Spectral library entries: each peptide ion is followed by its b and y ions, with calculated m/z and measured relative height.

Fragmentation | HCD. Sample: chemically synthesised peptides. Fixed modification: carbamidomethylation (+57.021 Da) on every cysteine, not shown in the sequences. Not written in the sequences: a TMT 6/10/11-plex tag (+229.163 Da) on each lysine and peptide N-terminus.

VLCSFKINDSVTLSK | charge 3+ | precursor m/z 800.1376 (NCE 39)
329.239:100.0 b1
376.276:57.0 y1
442.323:37.0 b2
463.308:64.0 y2
576.392:29.0 y3
597.359:40.0 b6 2+
602.353:18.0 b3
653.901:11.0 b7 2+
677.440:48.0 y4
689.385:12.0 b4
710.923:10.0 b8 2+
768.436:84.0 b9 2+
776.508:12.0 y5
781.980:7.0 y10 2+
811.952:23.0 b10 2+
836.454:9.0 b5
855.514:4.0 y11 2+
861.487:14.0 b11 2+
863.540:44.0 y6
899.030:8.0 y12 2+
912.010:11.0 b12 2+
968.553:3.0 b13 2+
978.567:11.0 y7
979.045:10.0 y13 2+
1012.069:3.0 b14 2+
1035.587:18.0 y14 2+
1092.610:17.0 y8
1193.712:3.0 b6
1205.694:8.0 y9
1535.866:2.0 b9

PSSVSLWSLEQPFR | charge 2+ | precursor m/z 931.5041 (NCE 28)
175.119:30.0 y1
414.255:25.0 b2
419.240:42.0 y3
501.287:34.0 b3
547.299:100.0 y4
600.355:53.0 b4
676.341:10.0 y5
687.387:28.0 b5
789.425:9.0 y6
800.472:41.0 b6
876.457:30.0 y7
986.551:28.0 b7
1062.537:24.0 y8
1073.583:15.0 b8
1175.621:6.0 y9
1186.667:7.0 b9
1262.653:28.0 y10
1315.710:40.0 b10
1443.768:15.0 b11
1448.753:7.0 y12
1535.785:5.0 y13

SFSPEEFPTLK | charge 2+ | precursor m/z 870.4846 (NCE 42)
317.202:100.0 b1
376.276:77.0 y1
464.271:72.0 b2
489.360:42.0 y2
551.303:83.0 b3
590.407:11.0 y3
687.460:96.0 y4
777.398:37.0 b5
834.529:22.0 y5
906.441:59.0 b6
963.571:6.0 y6
1053.509:18.0 b7
1092.614:2.0 y7
1150.562:3.0 b8
1189.667:11.0 y8
1251.609:4.0 b9
1276.699:2.0 y9

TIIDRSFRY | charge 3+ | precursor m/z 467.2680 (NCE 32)
182.081:13.0 y1
331.218:25.0 b1
338.182:4.0 y2
364.696:85.0 y5 2+
414.761:19.0 b5 2+
444.302:100.0 b2
458.277:7.0 b6 2+
478.751:3.0 y7 2+
485.251:13.0 y3
531.811:17.0 b7 2+
535.293:12.0 y8 2+
557.386:24.0 b3
572.283:42.0 y4
672.413:71.0 b4
728.384:3.0 y5

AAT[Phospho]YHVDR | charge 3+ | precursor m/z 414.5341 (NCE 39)
175.119:90.0 y1
263.640:40.0 y4 2+
290.146:33.0 y2
301.207:51.0 b1
345.172:2.0 y5 2+
372.244:48.0 b2
389.214:100.0 y3
526.273:45.0 y4
689.337:3.0 y5

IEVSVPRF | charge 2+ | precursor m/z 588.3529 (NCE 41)
166.086:3.0 y1
322.187:1.0 y2
343.254:26.0 b1
419.240:21.0 y3
472.297:45.0 b2
505.813:9.0 b7 2+
518.309:5.0 y4
571.365:39.0 b3
605.341:10.0 y5
658.397:100.0 b4
704.409:24.0 y6
757.466:25.0 b5
833.452:22.0 y7

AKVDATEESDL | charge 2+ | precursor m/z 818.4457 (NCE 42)
132.102:30.4 y1
247.129:34.8 y2
301.207:52.2 b1
472.302:69.6 b5 2+
522.826:78.3 b6 2+
587.348:100.0 b7 2+
651.869:65.2 b8 2+
658.465:30.4 b2
695.385:17.4 b9 2+
752.898:39.1 b10 2+
757.534:13.0 b3
872.561:65.2 b4
943.598:13.0 b5
1044.645:8.7 b6
1173.688:8.7 b7